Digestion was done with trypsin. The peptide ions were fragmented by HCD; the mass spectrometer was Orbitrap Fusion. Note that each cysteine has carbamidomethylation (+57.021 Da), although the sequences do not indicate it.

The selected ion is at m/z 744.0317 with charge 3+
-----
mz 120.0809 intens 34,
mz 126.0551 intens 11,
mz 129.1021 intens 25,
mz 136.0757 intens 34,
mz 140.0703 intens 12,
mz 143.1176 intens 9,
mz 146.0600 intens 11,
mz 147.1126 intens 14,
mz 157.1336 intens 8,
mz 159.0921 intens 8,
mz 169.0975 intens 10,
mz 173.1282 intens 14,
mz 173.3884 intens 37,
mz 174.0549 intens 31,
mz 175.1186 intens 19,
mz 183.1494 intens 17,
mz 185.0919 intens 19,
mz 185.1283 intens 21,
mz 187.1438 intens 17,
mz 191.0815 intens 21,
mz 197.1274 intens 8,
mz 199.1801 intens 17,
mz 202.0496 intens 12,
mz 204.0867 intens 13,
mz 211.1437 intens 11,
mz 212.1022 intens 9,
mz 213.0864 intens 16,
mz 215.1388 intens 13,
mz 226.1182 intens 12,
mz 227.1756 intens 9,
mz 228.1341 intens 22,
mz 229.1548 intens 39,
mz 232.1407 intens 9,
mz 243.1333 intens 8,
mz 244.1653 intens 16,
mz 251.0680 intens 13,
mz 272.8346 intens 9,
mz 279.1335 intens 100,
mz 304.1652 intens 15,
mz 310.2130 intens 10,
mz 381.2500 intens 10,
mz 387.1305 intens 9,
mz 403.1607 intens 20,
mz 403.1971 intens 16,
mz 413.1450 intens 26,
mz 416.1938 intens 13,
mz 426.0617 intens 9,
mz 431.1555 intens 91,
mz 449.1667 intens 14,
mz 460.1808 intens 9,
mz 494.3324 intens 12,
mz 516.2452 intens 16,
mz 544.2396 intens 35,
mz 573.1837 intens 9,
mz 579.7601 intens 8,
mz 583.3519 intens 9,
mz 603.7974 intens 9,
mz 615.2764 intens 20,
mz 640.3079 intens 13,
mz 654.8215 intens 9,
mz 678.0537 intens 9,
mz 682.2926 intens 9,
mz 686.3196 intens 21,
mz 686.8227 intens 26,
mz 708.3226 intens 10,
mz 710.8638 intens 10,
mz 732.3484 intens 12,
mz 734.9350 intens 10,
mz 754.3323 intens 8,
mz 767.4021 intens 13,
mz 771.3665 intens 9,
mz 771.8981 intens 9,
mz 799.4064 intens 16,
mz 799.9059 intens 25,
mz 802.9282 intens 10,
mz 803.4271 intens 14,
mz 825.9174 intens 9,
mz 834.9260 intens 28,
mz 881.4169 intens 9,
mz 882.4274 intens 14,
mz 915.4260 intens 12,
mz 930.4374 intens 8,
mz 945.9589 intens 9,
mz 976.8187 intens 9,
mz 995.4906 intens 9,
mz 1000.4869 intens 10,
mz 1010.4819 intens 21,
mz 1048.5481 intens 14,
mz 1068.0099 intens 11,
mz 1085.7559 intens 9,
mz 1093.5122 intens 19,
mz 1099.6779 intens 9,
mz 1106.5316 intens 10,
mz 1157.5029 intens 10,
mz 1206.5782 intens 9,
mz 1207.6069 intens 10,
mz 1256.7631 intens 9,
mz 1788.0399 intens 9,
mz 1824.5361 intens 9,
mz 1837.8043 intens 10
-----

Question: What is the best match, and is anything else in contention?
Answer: ETW(diox)LALLTIM(ox)EHTLNHPY (confidence 90%)

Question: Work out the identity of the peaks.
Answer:
imm Y	136.0757
imm W	159.0921
b2-H2O	213.0864
y2	279.1335
internal-W(diox)LA	403.1971
y3	416.1938
b3-H2O	431.1555
b3	449.1667
b4-H2O	544.2396
b5-H2O	615.2764
y11²⁺	686.3196
y11²⁺ M+1	686.8227
y13-CH4SO²⁺	767.4021
y13²⁺	799.4064
y13²⁺ M+1	799.9059
y14-CH4SO²⁺	802.9282
y14-CH4SO²⁺ M+1	803.4271
y14-H2O²⁺	825.9174
y14²⁺	834.9260
y7	881.4169
y16²⁺	1000.4869
y8	1010.4819
y9-CH4SO	1093.5122
y9	1157.5029

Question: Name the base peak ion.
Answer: The peak at m/z 279.1335 is the ion y2, which here means the last 2 residues (PY), charge 1+.

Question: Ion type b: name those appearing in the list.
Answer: b3.